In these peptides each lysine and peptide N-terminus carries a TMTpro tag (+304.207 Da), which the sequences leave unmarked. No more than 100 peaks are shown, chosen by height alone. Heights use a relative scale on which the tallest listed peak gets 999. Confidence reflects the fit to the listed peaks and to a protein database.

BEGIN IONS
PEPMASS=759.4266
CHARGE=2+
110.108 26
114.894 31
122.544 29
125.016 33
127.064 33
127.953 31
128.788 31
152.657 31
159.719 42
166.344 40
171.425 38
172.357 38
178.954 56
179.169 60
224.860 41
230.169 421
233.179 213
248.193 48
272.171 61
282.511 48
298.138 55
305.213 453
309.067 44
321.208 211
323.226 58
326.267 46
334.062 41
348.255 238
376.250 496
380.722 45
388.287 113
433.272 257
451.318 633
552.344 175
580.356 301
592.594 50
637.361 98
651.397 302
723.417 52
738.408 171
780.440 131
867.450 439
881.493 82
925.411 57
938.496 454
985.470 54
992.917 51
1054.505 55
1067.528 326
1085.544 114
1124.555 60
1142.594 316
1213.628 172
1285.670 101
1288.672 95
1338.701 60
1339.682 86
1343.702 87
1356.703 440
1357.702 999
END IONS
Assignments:
cleaved tag 305.21
a1 348.26
b1 376.25
b2 433.27
y1 451.32
a3 552.34
y2 580.36
b4 637.36
y3 651.40
b5 738.41
y4 780.44
b6 867.45
y5 881.49
b8 1067.53
y8 1142.59
Best candidate: AGFGTEAEK
P(correct): 99%
Lower-ranked matches: none
Modifications: only the fixed ones
Chemical formula: C55[13C]14H110N12[15N]4O21
Precursor error: +0.3 ppm
Bonds covered: 7 of 8
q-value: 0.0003
From protein: Serine/threonine-protein kinase TAO2 (Taok2, Q6ZQ29)
Residues: 540-548
Organism: Mus musculus
Neutral mass: 1516.839 Da

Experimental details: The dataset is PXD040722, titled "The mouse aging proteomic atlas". The sample derives from Mus musculus. Conditions of this sample: strain: C57BL/6J; genotype: wild type; mixed in run: ages 6, 15, 24 and 30 months. The peptides result from digestion with trypsin. Which instrument? Orbitrap Fusion Lumos.